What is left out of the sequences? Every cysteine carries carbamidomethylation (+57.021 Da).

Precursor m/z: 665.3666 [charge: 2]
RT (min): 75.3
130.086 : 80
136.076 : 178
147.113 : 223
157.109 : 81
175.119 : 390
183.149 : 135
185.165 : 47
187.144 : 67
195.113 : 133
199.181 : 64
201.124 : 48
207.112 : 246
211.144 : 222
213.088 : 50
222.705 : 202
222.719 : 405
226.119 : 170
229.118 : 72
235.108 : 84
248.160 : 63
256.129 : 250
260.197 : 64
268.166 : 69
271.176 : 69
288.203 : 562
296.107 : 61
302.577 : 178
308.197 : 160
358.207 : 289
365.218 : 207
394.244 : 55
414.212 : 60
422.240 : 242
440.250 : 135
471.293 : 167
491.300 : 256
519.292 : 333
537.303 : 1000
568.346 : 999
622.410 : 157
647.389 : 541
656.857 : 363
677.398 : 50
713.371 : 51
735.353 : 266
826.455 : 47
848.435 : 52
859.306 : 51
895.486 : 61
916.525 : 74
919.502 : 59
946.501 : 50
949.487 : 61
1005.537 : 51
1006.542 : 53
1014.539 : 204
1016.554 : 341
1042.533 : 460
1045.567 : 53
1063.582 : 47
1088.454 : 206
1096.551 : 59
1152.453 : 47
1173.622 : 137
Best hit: RQEWLLSELR
Posterior probability: 99%
Molecular formula: C59H96N18O17 | Calculated monoisotopic mass: 1328.7201 Da | Explained intensity: 22% | Cleavages seen: 7 of 9 | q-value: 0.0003 | From protein: phosphoenolpyruvate carboxylase (KK1_024667, A0A151SEN4) | Protein positions: 481-490 | Taxon: Cajanus cajan | Residues whose order the peaks leave open: W4-L5, S7-E8
Ions assigned: 157.109 (y1-H2O), 175.119 (y1), 271.176 (y2-NH3), 288.203 (y2), 414.212 (b3), 656.857 (parent-NH3^2), 713.371 (b5), 826.455 (b6), 895.486 (b7-H2O), 916.525 (y7), 1014.539 (a8), 1042.533 (b8), 1045.567 (y8), 1173.622 (y9)
Probable second peptide in the scan: SFFTISGEVDTK, charge 2, m/z 665.83; its peaks: 147.113 (y1), 235.108 (b2), 248.160 (y2), 735.353 (y7), 848.435 (y8), 949.487 (y9), 1096.551 (y10)

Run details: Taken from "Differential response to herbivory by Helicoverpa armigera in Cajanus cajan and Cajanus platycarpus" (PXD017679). The sample comes from Cajanus cajan. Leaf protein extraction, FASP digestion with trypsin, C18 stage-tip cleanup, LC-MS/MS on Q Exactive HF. Conditions of this sample: material: leaf. The protease here was trypsin. Acquisition was done on Q Exactive HF.